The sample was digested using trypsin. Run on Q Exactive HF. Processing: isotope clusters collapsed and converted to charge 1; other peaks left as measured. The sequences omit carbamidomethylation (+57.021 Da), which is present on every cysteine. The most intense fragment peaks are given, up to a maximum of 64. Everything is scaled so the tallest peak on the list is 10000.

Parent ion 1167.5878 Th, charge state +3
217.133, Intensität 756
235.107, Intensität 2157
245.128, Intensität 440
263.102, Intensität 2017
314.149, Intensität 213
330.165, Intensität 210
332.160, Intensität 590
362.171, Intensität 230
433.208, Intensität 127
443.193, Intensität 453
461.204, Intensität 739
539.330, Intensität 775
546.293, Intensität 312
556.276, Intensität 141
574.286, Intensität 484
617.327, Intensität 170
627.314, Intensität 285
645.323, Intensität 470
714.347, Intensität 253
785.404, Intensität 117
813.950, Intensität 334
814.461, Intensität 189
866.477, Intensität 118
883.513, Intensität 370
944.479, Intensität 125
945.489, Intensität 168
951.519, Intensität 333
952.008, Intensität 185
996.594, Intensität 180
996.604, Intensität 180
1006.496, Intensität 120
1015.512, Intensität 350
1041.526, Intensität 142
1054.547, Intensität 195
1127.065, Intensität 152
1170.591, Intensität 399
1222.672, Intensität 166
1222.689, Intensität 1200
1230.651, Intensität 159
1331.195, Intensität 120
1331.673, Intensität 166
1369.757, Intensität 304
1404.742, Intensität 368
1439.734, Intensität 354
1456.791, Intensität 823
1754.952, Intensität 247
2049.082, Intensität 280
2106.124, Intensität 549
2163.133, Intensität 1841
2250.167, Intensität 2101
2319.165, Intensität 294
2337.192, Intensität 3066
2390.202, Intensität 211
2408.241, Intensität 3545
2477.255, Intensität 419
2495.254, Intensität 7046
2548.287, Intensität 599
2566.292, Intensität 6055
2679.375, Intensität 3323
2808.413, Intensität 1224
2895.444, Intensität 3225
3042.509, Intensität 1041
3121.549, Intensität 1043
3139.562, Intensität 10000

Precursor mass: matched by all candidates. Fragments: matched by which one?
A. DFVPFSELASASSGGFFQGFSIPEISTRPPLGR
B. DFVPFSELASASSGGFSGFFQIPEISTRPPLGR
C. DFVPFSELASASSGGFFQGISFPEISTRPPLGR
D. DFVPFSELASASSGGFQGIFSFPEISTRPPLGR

Option C. The number of matched b and y ions is 24 for A, 22 for B, 26 for C and 24 for D.

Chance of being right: 99%
Fragment ions: 217.133 [int(PF-CO)], 235.107 [a2], 245.128 [int(PF)], 263.102 [b2], 314.149 [int(PFS-H2O)], 330.165 [int(SEL)], 332.160 [int(PFS)], 362.171 [b3], 461.204 [int(PFSE)], 539.330 [y5], 574.286 [int(PFSEL)], 645.323 [int(PFSELA)], 813.950 [y15^2], 866.477 [y8-NH3], 883.513 [y8], 951.519 [y17^2], 996.594 [y9], 1006.496 [b9], 1222.689 [y11], 1331.195 [y26-H2O^2], 1331.673 [y26-NH3^2], 1369.757 [y12], 1404.742 [y27^2], 1439.734 [y28-NH3^2], 1456.791 [y13], 1754.952 [y16], 2049.082 [y18], 2106.124 [y19], 2163.133 [y20], 2250.167 [y21], 2319.165 [y22-H2O], 2337.192 [y22], 2390.202 [y23-H2O], 2408.241 [y23], 2477.255 [y24-H2O], 2495.254 [y24], 2548.287 [y25-H2O], 2566.292 [y25], 2679.375 [y26], 2808.413 [y27], 2895.444 [y28], 3042.509 [y29], 3121.549 [y30-H2O], 3139.562 [y30]